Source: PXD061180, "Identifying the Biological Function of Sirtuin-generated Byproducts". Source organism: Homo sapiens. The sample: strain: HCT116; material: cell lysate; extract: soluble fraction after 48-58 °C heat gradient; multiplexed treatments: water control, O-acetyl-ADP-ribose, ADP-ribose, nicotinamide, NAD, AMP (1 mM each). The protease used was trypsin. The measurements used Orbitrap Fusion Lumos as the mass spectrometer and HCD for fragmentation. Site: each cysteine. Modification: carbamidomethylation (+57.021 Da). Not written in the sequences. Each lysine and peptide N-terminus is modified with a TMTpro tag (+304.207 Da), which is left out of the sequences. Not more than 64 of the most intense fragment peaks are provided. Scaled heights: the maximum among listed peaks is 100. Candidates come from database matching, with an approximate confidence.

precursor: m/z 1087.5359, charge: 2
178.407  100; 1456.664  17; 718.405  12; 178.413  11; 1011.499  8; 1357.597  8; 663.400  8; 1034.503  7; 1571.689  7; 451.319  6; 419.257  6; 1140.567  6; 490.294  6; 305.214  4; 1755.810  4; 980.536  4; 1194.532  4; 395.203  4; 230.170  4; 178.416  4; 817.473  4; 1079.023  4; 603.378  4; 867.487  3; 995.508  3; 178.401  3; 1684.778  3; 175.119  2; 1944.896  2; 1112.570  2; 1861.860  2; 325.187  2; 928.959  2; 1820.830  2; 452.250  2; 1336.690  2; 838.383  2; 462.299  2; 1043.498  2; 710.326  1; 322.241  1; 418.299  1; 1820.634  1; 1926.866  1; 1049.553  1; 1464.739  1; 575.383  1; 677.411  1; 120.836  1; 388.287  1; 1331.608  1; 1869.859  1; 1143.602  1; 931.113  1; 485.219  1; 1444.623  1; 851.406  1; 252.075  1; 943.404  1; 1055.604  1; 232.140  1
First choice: NALDVYCPVQWEYGR
How sure: secure, 99%
Runners-up: none close
PTMs: only the fixed ones
Molecular formula: C92[13C]7H145N23[15N]2O28S
Share of listed intensity explained: 40%
Bonds covered: 12 of 14
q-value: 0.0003
Species: Homo sapiens
Precursor neutral mass: 2173.057 Da
Peptide ends: one end was not made by the enzyme
Assignments: 175.119 [y1+]; 232.140 [y2+]; 305.214 [cleaved tag]; 325.187 [int. PVQ]; 395.203 [y3+]; 419.257 [b1+]; 462.299 [a2+]; 485.219 [int. CPVQ]; 490.294 [b2+]; 575.383 [a3+]; 603.378 [b3+]; 710.326 [y5+]; 718.405 [b4+]; 817.473 [b5+]; 838.383 [y6+]; 980.536 [b6+]; 1034.503 [y8+]; 1079.023 [p-NH3++]; 1112.570 [a7+]; 1140.567 [b7+]; 1194.532 [y9+]; 1336.690 [b9+]; 1357.597 [y10+]; 1456.664 [y11+]; 1464.739 [b10+]; 1571.689 [y12+]; 1684.778 [y13+]; 1755.810 [y14+]